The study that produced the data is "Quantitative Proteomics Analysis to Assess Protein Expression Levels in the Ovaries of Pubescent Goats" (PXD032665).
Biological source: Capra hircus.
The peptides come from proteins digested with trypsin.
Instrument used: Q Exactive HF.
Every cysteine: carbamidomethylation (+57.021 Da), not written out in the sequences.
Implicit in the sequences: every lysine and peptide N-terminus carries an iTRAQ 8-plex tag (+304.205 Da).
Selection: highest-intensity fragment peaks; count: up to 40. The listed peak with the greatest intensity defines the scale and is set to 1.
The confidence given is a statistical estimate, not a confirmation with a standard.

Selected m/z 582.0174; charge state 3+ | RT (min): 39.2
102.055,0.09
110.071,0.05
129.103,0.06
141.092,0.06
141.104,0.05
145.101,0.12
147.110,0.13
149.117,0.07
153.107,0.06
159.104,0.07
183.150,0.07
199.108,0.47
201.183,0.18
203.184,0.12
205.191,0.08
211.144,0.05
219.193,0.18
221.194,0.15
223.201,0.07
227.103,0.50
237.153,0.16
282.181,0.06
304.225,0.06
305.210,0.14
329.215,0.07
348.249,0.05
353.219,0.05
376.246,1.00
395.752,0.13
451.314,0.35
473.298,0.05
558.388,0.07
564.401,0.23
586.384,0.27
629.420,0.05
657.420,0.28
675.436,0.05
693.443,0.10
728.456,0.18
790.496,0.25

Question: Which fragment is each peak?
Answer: y1 +K 451.31, y2 +L 564.40, y3 +E 693.44, y4 +P 790.50, y4^2+ 395.75, b1 +A 376.25, b2 +P 473.30, b3 +I 586.38, b4 +A 657.42, b5 +A 728.46, y3-H2O 675.44, a1 348.25, a3 558.39, internal PI-CO 183.15, internal PE-CO 199.11, internal PI 211.14, internal PE 227.10, internal PIA 282.18, internal PIAA 353.22, E immonium 102.06, tag ion 305.21

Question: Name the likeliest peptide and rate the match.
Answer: APIAAPEPELK (almost certain, 99%)